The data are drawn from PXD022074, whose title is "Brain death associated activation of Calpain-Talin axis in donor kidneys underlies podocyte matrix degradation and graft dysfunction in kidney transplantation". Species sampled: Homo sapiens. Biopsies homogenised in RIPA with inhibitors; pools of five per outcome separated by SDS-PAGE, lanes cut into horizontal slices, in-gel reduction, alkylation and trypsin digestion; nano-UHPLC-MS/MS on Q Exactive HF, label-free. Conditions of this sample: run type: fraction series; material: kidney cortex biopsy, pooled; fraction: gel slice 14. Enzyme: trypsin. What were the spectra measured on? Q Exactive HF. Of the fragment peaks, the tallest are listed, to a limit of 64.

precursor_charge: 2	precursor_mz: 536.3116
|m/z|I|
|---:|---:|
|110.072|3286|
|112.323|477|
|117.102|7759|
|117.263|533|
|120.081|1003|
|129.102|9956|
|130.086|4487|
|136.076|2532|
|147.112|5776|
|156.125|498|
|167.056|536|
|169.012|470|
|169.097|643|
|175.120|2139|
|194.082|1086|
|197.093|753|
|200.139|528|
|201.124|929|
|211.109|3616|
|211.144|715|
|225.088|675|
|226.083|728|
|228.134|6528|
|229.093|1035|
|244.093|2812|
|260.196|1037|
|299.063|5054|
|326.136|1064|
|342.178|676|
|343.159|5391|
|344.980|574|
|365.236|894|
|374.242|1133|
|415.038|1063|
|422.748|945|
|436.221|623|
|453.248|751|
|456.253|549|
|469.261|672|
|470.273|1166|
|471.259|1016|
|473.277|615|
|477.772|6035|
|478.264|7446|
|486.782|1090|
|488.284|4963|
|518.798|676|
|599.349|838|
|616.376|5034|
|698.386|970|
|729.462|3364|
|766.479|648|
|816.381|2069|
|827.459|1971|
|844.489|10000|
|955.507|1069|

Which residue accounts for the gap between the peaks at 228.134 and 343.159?
The observed gap, 115.025, agrees with the residue mass of aspartate (D), 115.027.

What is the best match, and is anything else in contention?
VQDIKNNLK
Confidence in the match: firm

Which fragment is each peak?
- 147.11: y1
- 260.20: y2
- 374.24: y3
- 488.28: y4
- 616.38: y5
- 729.46: y6
- 365.24: y6^2
- 844.49: y7
- 422.75: y7^2
- 486.78: y8^2
- 228.13: b2
- 343.16: b3
- 456.25: b4
- 698.39: b6
- 129.10: y1-H2O
- 130.09: y1-NH3
- 470.27: y4-H2O
- 471.26: y4-NH3
- 599.35: y5-NH3
- 827.46: y7-NH3
- 955.51: y8-NH3
- 477.77: y8-H2O^2
- 478.26: y8-NH3^2
- 211.11: b2-NH3
- 326.14: b3-NH3
- 200.14: a2
- 229.09: NN internal
- 244.09: QD internal
- 342.18: NNL internal

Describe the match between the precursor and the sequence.
Taking 536.3115 as the calculated m/z, the error equals +0.2 ppm.

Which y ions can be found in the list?
y1, y2, y3, y4, y5, y6, y7 and y8.

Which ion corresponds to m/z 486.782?
Ion: y8^2. m/z: 486.782. Corresponds to the last 8 residues (QDIKNNLK), charge 2+.